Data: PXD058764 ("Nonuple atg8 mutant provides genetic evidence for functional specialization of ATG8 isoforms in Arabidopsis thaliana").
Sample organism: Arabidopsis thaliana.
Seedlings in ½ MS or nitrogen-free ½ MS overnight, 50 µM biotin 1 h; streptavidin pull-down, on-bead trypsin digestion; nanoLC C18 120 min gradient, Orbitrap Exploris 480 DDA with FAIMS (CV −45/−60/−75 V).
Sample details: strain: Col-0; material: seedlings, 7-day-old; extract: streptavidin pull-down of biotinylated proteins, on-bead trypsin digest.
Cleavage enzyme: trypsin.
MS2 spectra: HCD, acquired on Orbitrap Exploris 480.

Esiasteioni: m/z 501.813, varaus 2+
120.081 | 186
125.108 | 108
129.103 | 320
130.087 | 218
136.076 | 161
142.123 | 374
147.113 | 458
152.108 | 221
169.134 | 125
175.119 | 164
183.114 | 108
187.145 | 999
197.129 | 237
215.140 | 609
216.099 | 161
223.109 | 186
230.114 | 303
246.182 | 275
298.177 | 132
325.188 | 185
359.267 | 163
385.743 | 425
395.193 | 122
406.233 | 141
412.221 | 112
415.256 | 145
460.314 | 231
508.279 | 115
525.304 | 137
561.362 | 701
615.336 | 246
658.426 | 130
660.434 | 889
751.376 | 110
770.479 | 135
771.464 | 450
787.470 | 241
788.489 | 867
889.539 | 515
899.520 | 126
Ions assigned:
187.15  a2
660.43  y6
788.49  y7
561.36  y5
215.14  b2
889.54  y8
147.11  y1
771.46  y7-NH3
385.74  y7-H2O++
129.10  y1-H2O
230.11  int. TQ
246.18  y2
197.13  b2-H2O
460.31  y4
130.09  y1-NH3
325.19  b3-H2O
359.27  y3
415.26  int. VTTL
525.30  b5-H2O
770.48  y7-H2O
Peptide call: LTQVTTLVK [confident]
Modifications: none
Theoretical neutral mass: 1001.6121 Da
Share of listed intensity explained: 72%
Bond coverage: 8 of 8
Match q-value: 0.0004
Precursor neutral mass: 1001.611 Da
Peptide ends: one end was not made by the enzyme